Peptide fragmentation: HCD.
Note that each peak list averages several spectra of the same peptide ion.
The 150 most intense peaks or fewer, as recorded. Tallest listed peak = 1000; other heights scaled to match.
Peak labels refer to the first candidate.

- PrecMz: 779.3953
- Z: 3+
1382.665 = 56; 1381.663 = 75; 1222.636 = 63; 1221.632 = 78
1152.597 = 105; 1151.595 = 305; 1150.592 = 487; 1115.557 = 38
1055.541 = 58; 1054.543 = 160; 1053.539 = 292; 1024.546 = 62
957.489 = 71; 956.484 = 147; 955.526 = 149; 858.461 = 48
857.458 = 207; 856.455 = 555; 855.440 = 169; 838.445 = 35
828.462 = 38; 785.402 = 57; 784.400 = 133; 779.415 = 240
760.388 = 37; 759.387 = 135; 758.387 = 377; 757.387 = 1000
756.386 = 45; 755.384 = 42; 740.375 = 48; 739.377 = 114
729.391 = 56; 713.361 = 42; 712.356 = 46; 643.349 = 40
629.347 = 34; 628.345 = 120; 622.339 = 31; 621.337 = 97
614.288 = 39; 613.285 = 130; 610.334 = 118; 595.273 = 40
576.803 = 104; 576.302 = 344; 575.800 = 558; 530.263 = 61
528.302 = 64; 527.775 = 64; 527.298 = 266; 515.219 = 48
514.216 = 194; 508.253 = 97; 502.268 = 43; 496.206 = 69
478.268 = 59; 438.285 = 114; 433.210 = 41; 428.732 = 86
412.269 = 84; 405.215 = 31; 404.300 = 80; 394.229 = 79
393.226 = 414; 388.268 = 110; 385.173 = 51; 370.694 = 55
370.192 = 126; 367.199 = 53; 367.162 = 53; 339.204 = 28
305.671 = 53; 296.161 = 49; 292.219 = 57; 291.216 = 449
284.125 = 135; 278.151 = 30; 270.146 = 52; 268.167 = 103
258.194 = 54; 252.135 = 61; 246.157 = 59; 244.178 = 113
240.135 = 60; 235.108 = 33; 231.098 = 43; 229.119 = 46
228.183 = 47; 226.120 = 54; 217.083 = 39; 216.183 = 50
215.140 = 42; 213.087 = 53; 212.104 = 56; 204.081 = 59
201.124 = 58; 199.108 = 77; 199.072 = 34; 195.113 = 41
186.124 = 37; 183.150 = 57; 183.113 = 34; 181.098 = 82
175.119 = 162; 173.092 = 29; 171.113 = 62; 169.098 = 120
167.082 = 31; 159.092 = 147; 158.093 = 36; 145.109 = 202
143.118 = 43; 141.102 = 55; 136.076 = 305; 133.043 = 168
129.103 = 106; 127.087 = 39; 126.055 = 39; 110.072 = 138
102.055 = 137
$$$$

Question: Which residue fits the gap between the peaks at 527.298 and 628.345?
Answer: The difference is 101.047, which corresponds to threonine (T), residue mass 101.048.

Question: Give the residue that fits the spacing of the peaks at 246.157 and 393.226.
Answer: The gap amounts to 147.069; the matching residue is phenylalanine (F) at residue mass 147.068.

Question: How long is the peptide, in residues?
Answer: Number of residues: 20.

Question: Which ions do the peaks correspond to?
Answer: y1 175.119 | y2 246.157 | y3 393.226 | y4 508.253 | y5 621.337 | y6 784.400 | y7 855.440 | y8 956.484 | y9 1053.539 | y10 1150.592 | y10 2+ 575.800 | y11 1221.632 | y12 1381.663 | b1 244.178 | b3 412.269 | b4 527.298 | b5 628.345 | b6 757.387 | b7 856.455 | b8 955.526 | b9 1115.557 | y1-NH3 158.093 | b5-H2O 610.334 | b6-H2O 739.377 | b7-H2O 838.445 | a1 216.183 | a6 729.391 | a7 828.462 | int. PA-CO 141.102 | int. PA 169.098 | int. PT-CO 171.113 | int. TA 173.092 | int. PT-H2O 181.098 | int. PP 195.113 | int. DT-H2O 199.072 | int. PT 199.108 | int. EV-CO 201.124 | int. TE-H2O 213.087 | int. DT 217.083 | int. EV 229.119 | int. TE 231.098 | int. AY 235.108 | int. PTA-H2O 252.135 | int. PTA 270.146 | int. PPT-H2O 278.151 | int. PAD 284.125 | int. PPT 296.161 | int. APPT 367.199 | int. PADT 385.173 | int. PTAY 433.210 | int. PADTE 514.216 | int. PPTAY 530.263 | int. PADTEV 613.285 | int. PPTAYI 643.349 | Imm-E 102.055 | Imm-C(cam) 133.043 | Imm-Y 136.076 | cleaved tag 145.109 | y3 13C 394.229 | int. PADTE 13C 515.219 | b4 13C 528.302 | y10 2+ 13C 576.302 | y10 2+ 13C2 576.803 | int. PADTEV 13C 614.288 | y5 13C 622.339 | b5 13C 629.347 | b6-H2O 13C 740.375 | b6 13C 758.387 | b6 13C2 759.387 | b6 13C3 760.388 | y6 13C 785.402 | b7 13C 857.458 | b7 13C2 858.461 | y8 13C 957.489 | y9 13C 1054.543 | y9 13C2 1055.541 | y10 13C 1151.595 | y10 13C2 1152.597 | y11 13C 1222.636 | y12 13C 1382.665

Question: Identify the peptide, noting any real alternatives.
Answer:
1. [iTRAQ4plex]-VPADTEVVC[Carbamidomethyl]APPTAYIDFAR (firm, 99%)

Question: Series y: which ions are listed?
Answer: y1, y2, y3, y4, y5, y6, y7, y8, y9, y10, y11 and y12.

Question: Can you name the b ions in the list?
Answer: b1, b3, b4, b5, b6, b7, b8 and b9.